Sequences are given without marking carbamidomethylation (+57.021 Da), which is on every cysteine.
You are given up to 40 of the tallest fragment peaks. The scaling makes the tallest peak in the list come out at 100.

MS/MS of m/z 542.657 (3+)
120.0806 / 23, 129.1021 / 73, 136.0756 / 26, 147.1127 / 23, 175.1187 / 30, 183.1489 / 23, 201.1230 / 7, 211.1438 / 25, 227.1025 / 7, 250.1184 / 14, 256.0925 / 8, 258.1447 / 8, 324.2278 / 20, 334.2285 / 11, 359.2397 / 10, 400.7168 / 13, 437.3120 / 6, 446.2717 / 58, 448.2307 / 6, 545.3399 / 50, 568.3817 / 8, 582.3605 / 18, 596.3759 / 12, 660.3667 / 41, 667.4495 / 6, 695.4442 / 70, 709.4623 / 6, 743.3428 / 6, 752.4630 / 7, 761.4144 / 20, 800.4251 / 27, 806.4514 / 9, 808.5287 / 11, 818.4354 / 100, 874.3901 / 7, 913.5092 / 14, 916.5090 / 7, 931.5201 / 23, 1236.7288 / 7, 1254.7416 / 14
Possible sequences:
#1 VSGKPLLIGTDVSLAR: 0.99
PTMs: none
Matched intensity: 70%
Fragment matches:
ion	m/z
y8+	818.4354
b7+	695.4442
y4+	446.2717
y5+	545.3399
y6+	660.3667
y1+	175.1187
y8-H2O+	800.4251
int PL	211.1438
y9+	931.5201
int PL-CO	183.1489
int PLL	324.2278
y7+	761.4144
b6+	582.3605
y9-H2O+	913.5092
y12+	1254.7416
y8-H2O++	400.7168
b8+	808.5287
y3+	359.2397
int SL	201.1230
y12-H2O+	1236.7288
a7+	667.4495
int PLLI	437.3120

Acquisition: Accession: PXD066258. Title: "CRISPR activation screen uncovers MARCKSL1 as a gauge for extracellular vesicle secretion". Sample organism: Homo sapiens. enzyme=trypsin. Fragmentation technique: HCD.